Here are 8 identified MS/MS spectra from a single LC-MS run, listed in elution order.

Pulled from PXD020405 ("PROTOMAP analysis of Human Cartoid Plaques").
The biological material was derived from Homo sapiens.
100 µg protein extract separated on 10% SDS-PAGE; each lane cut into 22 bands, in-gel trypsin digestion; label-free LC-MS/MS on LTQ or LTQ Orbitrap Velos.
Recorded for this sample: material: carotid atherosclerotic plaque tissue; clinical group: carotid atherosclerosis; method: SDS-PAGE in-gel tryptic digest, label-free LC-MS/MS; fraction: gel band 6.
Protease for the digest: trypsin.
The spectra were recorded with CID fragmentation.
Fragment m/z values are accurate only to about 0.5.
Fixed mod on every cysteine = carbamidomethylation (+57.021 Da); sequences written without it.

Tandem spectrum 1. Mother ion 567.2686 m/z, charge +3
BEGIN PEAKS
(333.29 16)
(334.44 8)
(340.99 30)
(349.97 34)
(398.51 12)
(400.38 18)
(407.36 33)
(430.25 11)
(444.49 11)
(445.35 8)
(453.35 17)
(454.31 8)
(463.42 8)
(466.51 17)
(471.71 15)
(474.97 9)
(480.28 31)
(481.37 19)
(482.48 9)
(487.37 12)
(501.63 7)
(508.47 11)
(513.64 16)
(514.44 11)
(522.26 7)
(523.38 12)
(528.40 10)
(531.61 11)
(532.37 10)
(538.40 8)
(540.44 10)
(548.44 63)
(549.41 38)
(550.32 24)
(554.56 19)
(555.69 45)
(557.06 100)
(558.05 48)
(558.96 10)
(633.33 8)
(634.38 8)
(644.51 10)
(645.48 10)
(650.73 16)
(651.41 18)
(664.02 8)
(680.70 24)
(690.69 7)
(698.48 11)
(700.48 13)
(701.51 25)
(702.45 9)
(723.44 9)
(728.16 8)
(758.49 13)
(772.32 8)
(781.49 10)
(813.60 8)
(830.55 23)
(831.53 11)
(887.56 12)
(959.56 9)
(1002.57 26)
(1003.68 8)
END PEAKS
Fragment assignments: 349.97 is y7++; 407.36 is y8++; 1002.57 is b9+; 400.38 is y4+; 758.49 is b7+; 887.56 is b8+; 487.37 is y5+; 444.49 is b8++; 698.48 is y7+; 540.44 is b5-H2O+; 645.48 is b6+; 528.40 is y10++; 1003.68 is b9+ M+1; 813.60 is y8+; 664.02 is y13-H2O++; 501.63 is b9++; 690.69 is b13-H2O++
Hits:
1. LNQSDSIEDPNSPAGR	probable, 90%
Precursor mass error: +1.8 ppm
Bond coverage: 6 of 15
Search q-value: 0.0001
Protein match: Protein Hook homolog 3 (HOOK3, Q86VS8)
Observed mass: 1698.784 Da
Order not fixed by the main ion series: L1-S6, P10-N11, P13-R16

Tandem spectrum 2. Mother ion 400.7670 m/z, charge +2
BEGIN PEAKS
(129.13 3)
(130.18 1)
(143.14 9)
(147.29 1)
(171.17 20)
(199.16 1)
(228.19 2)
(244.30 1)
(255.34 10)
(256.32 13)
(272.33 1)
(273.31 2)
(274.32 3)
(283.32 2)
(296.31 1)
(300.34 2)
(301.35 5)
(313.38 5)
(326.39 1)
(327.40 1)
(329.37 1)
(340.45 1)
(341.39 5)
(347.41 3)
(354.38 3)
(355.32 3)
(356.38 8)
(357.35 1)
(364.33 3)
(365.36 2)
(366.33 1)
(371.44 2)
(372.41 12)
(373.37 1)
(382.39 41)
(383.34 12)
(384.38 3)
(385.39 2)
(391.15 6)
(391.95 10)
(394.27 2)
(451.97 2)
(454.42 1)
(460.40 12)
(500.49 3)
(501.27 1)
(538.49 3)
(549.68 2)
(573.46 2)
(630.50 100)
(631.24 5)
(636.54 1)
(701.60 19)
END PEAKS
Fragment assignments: 630.50 is y6+; 171.17 is b2+; 701.60 is y7+; 460.40 is y4+; 391.95 is prec-H2O++; 143.14 is a2+; 313.38 is a4+; 341.39 is b4+; 129.13 is y1-H2O+; 347.41 is y3+; 573.46 is y5+
Hits:
1. VAGILTVK	probable, 90%
Precursor mass error: +3.4 ppm
Bond coverage: 5 of 7
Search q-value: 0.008
Protein match: Aconitate hydratase, mitochondrial (ACO2, Q99798)
Observed mass: 799.519 Da
Order not fixed by the main ion series: T6-K8

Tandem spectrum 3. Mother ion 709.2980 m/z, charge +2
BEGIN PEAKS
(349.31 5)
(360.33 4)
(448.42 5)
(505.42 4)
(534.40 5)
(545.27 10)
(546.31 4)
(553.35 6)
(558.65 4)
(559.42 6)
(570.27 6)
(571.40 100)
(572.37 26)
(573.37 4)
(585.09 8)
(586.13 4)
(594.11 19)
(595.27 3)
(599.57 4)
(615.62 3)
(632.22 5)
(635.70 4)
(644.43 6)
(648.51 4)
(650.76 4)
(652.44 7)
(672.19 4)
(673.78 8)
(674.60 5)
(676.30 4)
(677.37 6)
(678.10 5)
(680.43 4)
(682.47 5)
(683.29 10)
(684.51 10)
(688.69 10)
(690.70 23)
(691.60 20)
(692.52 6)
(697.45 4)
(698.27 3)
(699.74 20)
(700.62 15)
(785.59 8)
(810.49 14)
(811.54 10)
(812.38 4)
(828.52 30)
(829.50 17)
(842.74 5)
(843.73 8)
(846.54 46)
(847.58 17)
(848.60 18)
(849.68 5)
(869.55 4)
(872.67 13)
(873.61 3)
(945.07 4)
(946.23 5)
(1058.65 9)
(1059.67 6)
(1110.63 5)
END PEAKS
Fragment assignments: 848.60 is y7+; 652.44 is y5+; 570.27 is b4+; 1110.63 is y9+; 849.68 is y7+ M+1; 505.42 is y4+
Hits:
1. FCDM[Oxidation]PVFENSR	probable, 90%
Precursor mass error: +0.9 ppm
Bond coverage: 4 of 10
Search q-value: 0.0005
Protein match: Complement factor H-related protein 4 (CFHR4, Q92496)
Observed mass: 1416.581 Da
Order not fixed by the main ion series: F1-C2, D3-M4, P5-V6, E8-R11

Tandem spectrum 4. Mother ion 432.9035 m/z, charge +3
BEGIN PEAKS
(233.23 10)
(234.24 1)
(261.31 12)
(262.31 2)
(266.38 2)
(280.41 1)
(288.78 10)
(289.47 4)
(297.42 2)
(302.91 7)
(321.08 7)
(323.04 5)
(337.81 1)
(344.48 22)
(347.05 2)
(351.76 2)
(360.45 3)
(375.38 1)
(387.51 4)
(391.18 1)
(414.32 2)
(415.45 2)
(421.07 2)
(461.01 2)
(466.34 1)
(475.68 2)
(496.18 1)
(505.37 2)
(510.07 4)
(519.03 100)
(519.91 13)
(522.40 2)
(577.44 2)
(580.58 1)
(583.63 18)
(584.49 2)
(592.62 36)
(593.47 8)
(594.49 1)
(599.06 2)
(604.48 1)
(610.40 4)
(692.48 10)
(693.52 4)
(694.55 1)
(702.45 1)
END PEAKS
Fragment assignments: no ion series assigned
Hits:
1. KEQHVAEQISK	probable, 85%
Precursor mass error: +4.1 ppm
Bond coverage: 0 of 10
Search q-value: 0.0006
Protein match: 1-phosphatidylinositol 4,5-bisphosphate phosphodiesterase beta-2 (PLCB2, Q00722)
Observed mass: 1295.689 Da
Order not fixed by the main ion series: K1-K11

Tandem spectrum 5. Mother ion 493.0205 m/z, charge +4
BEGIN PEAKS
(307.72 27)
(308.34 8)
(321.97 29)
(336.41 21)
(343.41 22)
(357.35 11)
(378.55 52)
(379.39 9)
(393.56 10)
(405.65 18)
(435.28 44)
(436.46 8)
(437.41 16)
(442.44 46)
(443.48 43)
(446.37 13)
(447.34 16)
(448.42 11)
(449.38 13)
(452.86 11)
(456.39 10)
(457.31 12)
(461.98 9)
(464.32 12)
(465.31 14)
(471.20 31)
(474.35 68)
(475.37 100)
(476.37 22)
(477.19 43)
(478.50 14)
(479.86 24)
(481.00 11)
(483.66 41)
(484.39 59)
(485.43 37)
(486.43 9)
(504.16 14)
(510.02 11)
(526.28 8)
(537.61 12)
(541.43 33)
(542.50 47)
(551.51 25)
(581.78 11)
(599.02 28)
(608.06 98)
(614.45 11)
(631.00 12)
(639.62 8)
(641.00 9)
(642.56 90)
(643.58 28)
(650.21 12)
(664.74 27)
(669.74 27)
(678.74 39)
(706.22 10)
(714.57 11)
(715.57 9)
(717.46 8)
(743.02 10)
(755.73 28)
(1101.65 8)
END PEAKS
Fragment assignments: 608.06 is b11++; 642.56 is y6+; 378.55 is y7++; 542.50 is b10-H2O++; 442.44 is y4+; 678.74 is y13++; 541.43 is y5+; 321.97 is y6++; 643.58 is y6+ M+1; 599.02 is b11-H2O++; 755.73 is y7+ or b14-H2O++; 307.72 is b5++; 664.74 is b12++; 551.51 is b10++; 343.41 is y3+; 336.41 is b6++; 650.21 is y12++; 357.35 is b3+; 614.45 is b5+; 743.02 is y14++; 1101.65 is b10+
Hits:
1. RAEQEGDDSLLITVVPVK	secure, 99%
Precursor mass error: +0.1 ppm
Bond coverage: 10 of 17
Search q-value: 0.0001
Protein match: Isoform 2 of Nexilin (NEXN, Q0ZGT2-2)
Observed mass: 1968.053 Da
Order not fixed by the main ion series: R1-E3, D7-L10, P16-K18

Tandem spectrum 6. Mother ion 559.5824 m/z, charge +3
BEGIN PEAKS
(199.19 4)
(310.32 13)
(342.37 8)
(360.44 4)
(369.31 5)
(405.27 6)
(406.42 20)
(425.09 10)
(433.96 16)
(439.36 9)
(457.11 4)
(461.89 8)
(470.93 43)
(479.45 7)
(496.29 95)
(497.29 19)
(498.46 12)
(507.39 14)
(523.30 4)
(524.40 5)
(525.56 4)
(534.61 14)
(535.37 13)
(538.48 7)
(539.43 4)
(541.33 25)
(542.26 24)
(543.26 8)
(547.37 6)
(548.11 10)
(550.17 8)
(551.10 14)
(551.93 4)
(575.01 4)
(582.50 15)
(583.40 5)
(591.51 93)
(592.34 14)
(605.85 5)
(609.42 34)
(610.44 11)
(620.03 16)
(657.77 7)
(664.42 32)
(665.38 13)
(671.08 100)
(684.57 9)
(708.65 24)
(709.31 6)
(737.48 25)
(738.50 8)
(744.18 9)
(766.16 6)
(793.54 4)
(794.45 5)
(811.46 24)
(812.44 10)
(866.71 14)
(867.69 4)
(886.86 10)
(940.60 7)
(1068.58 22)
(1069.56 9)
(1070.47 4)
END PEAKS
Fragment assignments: 470.93 is y8++; 664.42 is y6+; 737.48 is b6+; 811.46 is y7+; 406.42 is y7++; 433.96 is b7++; 507.39 is b4+ or b8++; 551.10 is b9++; 665.38 is y6+ M+1; 425.09 is b7-H2O++; 812.44 is y7+ M+1; 342.37 is b3-H2O+; 738.50 is b6+ M+1; 940.60 is y8+; 766.16 is b13++; 360.44 is b3+; 793.54 is y7-H2O+
Hits:
1. DEDFMVEFSETSLK	probable, 90%
Precursor mass error: -2.0 ppm
Bond coverage: 6 of 13
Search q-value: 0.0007
Protein match: 5'-3' DNA helicase ZGRF1 (ZGRF1, Q86YA3)
Observed mass: 1675.725 Da
Order not fixed by the main ion series: D1-D3, F4-V6, E10-L13

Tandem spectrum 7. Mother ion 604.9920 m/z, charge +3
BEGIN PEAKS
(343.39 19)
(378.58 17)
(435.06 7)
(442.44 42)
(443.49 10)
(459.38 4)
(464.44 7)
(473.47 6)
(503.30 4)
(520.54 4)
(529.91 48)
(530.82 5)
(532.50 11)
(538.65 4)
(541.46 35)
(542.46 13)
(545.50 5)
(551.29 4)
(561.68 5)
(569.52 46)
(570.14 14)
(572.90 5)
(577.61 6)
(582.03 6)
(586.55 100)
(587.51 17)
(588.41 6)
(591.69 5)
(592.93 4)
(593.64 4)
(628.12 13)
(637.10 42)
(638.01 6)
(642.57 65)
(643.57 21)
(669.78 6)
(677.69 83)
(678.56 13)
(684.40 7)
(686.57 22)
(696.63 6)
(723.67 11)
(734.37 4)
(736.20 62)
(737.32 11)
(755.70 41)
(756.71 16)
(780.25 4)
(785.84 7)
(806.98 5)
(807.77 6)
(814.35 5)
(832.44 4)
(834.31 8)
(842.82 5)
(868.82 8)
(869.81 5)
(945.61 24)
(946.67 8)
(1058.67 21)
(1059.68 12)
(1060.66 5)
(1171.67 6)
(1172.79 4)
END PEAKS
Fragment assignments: 586.55 is b11++; 677.69 is b13-H2O++; 642.57 is y6+; 736.20 is b14++; 529.91 is b10++; 637.10 is b12++; 442.44 is y4+; 755.70 is y7+; 541.46 is y5+; 945.61 is b9+; 686.57 is b13++; 643.57 is y6+ M+1; 1058.67 is b10+; 343.39 is y3+; 378.58 is y7++; 756.71 is y7+ M+1; 542.46 is y5+ M+1; 628.12 is b12-H2O++; 1059.68 is b10+ M+1; 443.49 is y4+ M+1; 868.82 is y8+; 834.31 is b16++; 946.67 is b9+ M+1; 435.06 is y8++; 473.47 is b9++; 1171.67 is b11+; 806.98 is y15++; 869.81 is y8+ M+1; 1172.79 is b11+ M+1; 832.44 is b8+
Hits:
1. AEQEGDDSLLITVVPVK	secure, 99%
Precursor mass error: +1.4 ppm
Bond coverage: 9 of 16
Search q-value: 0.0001
Protein match: Isoform 2 of Nexilin (NEXN, Q0ZGT2-2)
Observed mass: 1811.954 Da
Order not fixed by the main ion series: A1-E2, Q3-S8, P15-V16

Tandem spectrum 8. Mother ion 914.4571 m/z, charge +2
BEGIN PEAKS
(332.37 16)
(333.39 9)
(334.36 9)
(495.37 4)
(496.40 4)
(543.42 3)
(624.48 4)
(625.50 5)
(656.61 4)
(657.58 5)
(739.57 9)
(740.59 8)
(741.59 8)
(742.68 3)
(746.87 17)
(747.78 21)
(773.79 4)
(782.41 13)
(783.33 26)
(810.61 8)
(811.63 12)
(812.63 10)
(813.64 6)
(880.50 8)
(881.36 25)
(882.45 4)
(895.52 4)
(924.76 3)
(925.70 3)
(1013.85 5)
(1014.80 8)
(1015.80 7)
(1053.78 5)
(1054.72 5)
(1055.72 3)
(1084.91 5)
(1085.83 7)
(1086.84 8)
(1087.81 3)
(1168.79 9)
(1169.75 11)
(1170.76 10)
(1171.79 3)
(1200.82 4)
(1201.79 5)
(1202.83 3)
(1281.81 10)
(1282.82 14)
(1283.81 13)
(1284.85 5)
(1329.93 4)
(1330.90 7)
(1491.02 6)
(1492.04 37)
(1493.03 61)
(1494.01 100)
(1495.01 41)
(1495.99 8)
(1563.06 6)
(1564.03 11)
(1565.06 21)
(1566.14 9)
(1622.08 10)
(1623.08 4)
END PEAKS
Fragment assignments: 1201.79 is b10+; 496.40 is y4+; 1202.83 is b10+ M+1
Hits:
1. KLQKQDCSVNMTTFK	probable, 90%
Precursor mass error: -1.2 ppm
Bond coverage: 2 of 14
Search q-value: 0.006
Protein match: Intermembrane lipid transfer protein VPS13A (VPS13A, Q96RL7)
Observed mass: 1826.900 Da
Order not fixed by the main ion series: K1-N10, T12-K15